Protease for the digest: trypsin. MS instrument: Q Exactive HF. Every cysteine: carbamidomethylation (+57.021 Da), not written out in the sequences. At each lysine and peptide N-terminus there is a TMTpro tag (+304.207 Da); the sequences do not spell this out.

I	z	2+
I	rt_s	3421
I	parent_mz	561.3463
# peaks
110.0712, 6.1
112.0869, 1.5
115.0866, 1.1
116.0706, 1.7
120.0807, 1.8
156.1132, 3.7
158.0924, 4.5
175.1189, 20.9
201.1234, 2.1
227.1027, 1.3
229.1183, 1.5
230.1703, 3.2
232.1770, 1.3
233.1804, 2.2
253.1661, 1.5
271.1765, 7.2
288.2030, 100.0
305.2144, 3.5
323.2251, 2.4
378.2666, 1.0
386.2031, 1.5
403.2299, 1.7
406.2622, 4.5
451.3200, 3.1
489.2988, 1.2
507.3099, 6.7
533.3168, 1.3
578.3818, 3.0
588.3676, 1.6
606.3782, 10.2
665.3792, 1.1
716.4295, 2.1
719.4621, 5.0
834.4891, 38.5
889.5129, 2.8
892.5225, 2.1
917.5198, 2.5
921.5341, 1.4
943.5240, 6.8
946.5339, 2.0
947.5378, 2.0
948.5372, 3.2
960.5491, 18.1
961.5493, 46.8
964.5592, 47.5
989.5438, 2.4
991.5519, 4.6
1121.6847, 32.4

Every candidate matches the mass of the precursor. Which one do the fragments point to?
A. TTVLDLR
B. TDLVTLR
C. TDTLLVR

Answer A: TTVLDLR. Count the b and y ions that match: 9 for A, 5 for B and 3 for C.

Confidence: secure
Assigned peaks:
288.2030 → y2
834.4891 → b5
1121.6847 → p
175.1189 → y1
606.3782 → b3
271.1765 → y2-NH3
507.3099 → b2
719.4621 → b4
406.2622 → b1
158.0924 → y1-NH3
305.2144 → cleaved tag
578.3818 → a3
716.4295 → y6
201.1234 → int. TV
403.2299 → y3
588.3676 → b3-H2O
229.1183 → int. LD
386.2031 → y3-NH3
112.0869 → immonium R-NH3
489.2988 → b2-H2O
378.2666 → a1